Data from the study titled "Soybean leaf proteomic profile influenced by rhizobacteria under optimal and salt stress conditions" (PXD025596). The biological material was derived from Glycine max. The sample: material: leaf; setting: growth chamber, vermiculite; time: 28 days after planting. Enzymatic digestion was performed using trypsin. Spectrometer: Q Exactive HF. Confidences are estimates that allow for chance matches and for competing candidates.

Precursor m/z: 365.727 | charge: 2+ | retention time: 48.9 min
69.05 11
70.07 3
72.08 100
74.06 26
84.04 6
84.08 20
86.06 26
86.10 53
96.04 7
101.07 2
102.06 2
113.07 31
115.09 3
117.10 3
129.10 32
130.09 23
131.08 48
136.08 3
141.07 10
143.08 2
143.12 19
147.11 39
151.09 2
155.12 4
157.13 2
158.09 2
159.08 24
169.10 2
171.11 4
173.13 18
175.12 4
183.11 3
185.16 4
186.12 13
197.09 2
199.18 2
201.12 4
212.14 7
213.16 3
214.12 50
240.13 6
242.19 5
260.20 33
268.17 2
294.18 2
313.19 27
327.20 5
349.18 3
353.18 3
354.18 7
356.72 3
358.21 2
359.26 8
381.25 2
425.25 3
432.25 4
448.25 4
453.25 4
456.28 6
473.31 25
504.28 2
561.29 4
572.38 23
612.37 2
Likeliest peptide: GTVNVLK 99%
Modifications: none
Formula: C32H59N9O10
Calculated mass: 729.4385 Da
Bond coverage: 5 of 6
Neutral mass: 729.439 Da
Residues whose order the peaks leave open: G1-T2
Annotation: {"72.08": "immonium V", "86.10": "immonium L/I", "214.12": "int VN", "131.08": "a2", "147.11": "y1", "260.20": "y2", "129.10": "y1-H2O", "313.19": "int VNV", "74.06": "immonium T", "473.31": "y4", "159.08": "b2", "130.09": "y1-NH3", "572.38": "y5", "84.08": "immonium K-NH3", "173.13": "int TV-CO", "186.12": "int VN-CO", "141.07": "b2-H2O", "359.26": "y3", "354.18": "b4-H2O", "240.13": "b3-H2O", "456.28": "y4-NH3", "242.19": "y2-H2O", "327.20": "int NVL", "201.12": "int TV", "453.25": "b5-H2O", "185.16": "int VL-CO", "183.11": "int TV-H2O", "213.16": "int VL", "356.72": "precursor-H2O^2"}